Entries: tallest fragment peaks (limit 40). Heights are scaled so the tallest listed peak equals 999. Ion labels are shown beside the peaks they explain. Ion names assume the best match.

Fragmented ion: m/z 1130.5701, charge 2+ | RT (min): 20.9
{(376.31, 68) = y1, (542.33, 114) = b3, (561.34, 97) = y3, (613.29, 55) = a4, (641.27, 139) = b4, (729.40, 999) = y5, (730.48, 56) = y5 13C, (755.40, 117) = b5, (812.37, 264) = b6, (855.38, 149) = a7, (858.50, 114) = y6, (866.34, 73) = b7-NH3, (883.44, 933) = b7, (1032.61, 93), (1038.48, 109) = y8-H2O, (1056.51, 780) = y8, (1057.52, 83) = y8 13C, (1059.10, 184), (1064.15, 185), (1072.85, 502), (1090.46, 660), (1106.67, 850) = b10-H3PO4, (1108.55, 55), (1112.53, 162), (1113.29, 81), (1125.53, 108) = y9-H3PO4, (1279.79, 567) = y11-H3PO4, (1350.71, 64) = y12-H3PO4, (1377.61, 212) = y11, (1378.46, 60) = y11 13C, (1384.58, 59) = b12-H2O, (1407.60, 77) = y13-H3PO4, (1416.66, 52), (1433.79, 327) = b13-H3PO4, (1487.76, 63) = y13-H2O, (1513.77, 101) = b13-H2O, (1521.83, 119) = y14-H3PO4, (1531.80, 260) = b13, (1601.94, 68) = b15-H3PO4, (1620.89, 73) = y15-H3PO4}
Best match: [+229.1629]-PSQVNGAPGS[+79.9663]PTEPAGQK[+229.1629]
Confidence in the match: 99%
Molecular formula: C88[13C]8H157N24[15N]2O34P; Monoisotopic mass: 2259.1302 Da; Precursor mass error: -2.0 ppm; Intensity explained: 78%; Cleavages seen: 10 of 17; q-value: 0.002; Observed mass: 2259.126 Da

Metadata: Sample: Homo sapiens. The enzyme used for digestion was trypsin. Fragmentation by CID; spectra measured on Orbitrap Fusion Lumos. Fragment masses are of low resolution, good to about 0.5 m/z.